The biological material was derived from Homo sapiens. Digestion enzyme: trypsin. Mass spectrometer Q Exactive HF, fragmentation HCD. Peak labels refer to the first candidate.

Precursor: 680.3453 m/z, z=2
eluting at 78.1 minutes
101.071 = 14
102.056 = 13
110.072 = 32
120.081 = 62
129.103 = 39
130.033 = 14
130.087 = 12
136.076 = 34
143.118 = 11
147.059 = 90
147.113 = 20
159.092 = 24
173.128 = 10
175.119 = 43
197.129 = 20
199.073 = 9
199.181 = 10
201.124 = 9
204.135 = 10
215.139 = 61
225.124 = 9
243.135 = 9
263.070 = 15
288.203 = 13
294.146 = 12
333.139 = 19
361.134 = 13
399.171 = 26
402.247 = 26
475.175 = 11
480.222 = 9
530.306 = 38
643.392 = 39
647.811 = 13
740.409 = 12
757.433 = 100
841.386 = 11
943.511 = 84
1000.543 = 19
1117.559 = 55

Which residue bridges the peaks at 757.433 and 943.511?
The residue matching the gap of 186.078 is tryptophan (W), residue mass 186.079.

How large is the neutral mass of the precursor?
Subtract 1.00728 from the m/z and multiply the result by 2: 1358.676 Da.

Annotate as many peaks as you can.
757.433 (y6), 943.511 (y7), 215.139 (a2), 1117.559 (y8), 175.119 (y1), 643.392 (y5), 530.306 (y4), 399.171 (b3-H2O), 402.247 (y3), 159.092 (Imm-W), 333.139 (internal C[+71.0371]W-CO), 101.071 (Imm-Q), 102.056 (a1), 361.134 (internal C[+71.0371]W), 288.203 (y2), 740.409 (y6-NH3), 475.175 (internal C[+71.0371]WN), 243.135 (b2), 225.124 (b2-H2O)

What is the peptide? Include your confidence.
EIC[+71.0371]WNLQNIR, probability 0.99

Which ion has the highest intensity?
The peak at m/z 757.433 comes from y6, that is, the last 6 residues (NLQNIR), charge 1+.

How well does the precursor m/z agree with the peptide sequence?
Theoretical m/z 680.3455; mass error -0.3 ppm.